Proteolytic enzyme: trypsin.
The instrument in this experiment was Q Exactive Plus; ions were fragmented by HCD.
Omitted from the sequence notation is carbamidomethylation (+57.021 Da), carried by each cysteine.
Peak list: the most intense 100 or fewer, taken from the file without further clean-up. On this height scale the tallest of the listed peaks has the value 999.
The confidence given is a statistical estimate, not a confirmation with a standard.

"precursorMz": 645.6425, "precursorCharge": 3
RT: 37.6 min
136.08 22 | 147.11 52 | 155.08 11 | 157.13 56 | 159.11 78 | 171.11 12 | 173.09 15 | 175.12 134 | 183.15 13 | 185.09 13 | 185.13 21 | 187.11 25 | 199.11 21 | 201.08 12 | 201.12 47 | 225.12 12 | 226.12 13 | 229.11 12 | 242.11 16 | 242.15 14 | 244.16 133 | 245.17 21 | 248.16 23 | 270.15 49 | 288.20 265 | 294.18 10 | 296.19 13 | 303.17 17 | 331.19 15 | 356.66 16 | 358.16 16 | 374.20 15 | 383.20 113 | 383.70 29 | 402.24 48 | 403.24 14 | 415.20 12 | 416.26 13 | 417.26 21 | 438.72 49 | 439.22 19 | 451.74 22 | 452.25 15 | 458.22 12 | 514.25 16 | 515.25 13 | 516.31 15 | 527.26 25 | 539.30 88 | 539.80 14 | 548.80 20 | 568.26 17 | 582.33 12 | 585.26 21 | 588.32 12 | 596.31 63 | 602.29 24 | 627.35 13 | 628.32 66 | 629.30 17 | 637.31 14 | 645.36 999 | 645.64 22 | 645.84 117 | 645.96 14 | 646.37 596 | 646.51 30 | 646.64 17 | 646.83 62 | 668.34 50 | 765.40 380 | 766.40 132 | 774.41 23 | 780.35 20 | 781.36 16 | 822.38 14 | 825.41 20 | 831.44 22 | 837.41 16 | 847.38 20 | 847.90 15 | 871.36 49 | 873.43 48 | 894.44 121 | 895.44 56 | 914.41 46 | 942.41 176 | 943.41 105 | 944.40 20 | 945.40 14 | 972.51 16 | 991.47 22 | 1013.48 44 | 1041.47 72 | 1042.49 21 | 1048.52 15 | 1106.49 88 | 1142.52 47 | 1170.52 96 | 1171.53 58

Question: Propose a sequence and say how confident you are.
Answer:
* [+42.0106]-AQERPSCAVEPEHVQR (prob. 0.99)

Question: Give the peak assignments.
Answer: 171.11 -> internal-AV, 175.12 -> y1+, 185.09 -> internal-PS, 242.11 -> b2+, 270.15 -> y4++, 303.17 -> y2+, 374.20 -> y6-H2O++, 383.20 -> y6++, 383.70 -> y6++ isotope, 402.24 -> y3+, 438.72 -> y7-H2O++, 439.22 -> y7-H2O++ isotope, 527.26 -> b4+, 539.30 -> y4+, 668.34 -> y5+, 765.40 -> y6+, 766.40 -> y6+ isotope, 871.36 -> b7+, 894.44 -> y7+, 914.41 -> a8+, 942.41 -> b8+, 943.41 -> b8+ isotope, 1013.48 -> a9+, 1041.47 -> b9+, 1142.52 -> a10+, 1170.52 -> b10+, 1171.53 -> b10+ isotope

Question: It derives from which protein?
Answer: Cytidine deaminase (Cda, P56389), residues 2 to 17.